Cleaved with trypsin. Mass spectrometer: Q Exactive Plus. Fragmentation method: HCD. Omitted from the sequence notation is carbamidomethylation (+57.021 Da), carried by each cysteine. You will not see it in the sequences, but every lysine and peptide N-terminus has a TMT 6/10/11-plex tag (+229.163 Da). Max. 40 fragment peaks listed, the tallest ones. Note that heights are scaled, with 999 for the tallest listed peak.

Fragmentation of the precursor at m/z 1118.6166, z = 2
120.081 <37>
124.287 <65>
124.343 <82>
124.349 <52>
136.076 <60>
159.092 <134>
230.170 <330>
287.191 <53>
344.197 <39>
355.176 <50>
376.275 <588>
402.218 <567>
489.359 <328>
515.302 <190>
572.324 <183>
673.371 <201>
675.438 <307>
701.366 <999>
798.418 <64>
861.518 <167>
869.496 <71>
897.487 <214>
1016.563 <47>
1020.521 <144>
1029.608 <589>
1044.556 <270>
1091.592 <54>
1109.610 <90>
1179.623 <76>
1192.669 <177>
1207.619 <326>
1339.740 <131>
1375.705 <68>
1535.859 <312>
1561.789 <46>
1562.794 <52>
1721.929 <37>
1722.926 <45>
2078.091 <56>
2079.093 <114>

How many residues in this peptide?
The peptide has 15 residues.

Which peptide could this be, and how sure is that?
{"GDLGEPVFYPAWWLK": "confident, 99%"}

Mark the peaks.
120.081 -> Imm-F, 136.076 -> Imm-Y, 159.092 -> Imm-W, 230.170 -> tag ion, 287.191 -> b1, 344.197 -> internal-PVF, 355.176 -> internal-PAW, 376.275 -> y1, 402.218 -> b2, 489.359 -> y2, 515.302 -> b3, 572.324 -> b4, 673.371 -> a5, 675.438 -> y3, 701.366 -> b5, 798.418 -> b6, 861.518 -> y4, 869.496 -> a7, 897.487 -> b7, 1016.563 -> a8, 1029.608 -> y6, 1044.556 -> b8, 1109.610 -> precursor-H2O++, 1179.623 -> a9, 1192.669 -> y7, 1207.619 -> b9, 1339.740 -> y8, 1375.705 -> b11, 1535.859 -> y10, 1561.789 -> b12, 1562.794 -> b12 13C, 1721.929 -> y12, 1722.926 -> y12 13C

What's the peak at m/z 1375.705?
The signal at m/z 1375.705 corresponds to b11, namely the first 11 residues (GDLGEPVFYPA), charge 1+.